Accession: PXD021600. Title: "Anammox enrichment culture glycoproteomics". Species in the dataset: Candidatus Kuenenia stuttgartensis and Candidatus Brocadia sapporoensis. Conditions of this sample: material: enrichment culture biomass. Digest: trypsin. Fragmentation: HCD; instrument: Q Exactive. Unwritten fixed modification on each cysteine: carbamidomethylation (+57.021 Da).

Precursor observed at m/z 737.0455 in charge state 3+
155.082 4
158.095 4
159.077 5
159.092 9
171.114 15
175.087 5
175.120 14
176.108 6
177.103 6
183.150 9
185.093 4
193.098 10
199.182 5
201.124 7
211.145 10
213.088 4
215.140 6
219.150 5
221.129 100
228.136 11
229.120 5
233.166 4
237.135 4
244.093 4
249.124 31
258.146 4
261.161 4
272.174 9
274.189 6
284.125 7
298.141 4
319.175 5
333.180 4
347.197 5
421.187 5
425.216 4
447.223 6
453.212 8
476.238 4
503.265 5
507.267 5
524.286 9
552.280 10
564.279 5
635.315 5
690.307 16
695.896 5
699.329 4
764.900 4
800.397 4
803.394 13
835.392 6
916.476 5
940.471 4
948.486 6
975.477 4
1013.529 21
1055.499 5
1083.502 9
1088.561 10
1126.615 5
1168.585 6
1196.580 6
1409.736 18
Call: TFVSEVHPADIPLINENGEK (highly likely)
Modifications: none | Molecular formula: C98H153N25O33 | Cleavages seen: 9 of 19 | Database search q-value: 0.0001
Assignments: 221.129 a2 | 249.124 b2 | 1013.529 y9 | 1409.736 y13 | 690.307 y6 | 803.394 y7 | 228.136 int(IN) | 211.145 int(IP) | 183.150 int(IP-CO) | 1083.502 b10 | 453.212 int(SEVH) | 284.125 int(PAD) | 201.124 int(EV-CO) | 447.223 y4 | 229.120 int(EV) | 916.476 y8 | 1126.615 y10 | 421.187 int(HPAD) | 507.267 y9++ | 237.135 int(VH) | 764.900 y14-H2O++ | 244.093 int(NE) | 333.180 y3 | 800.397 b7 | 258.146 y2-H2O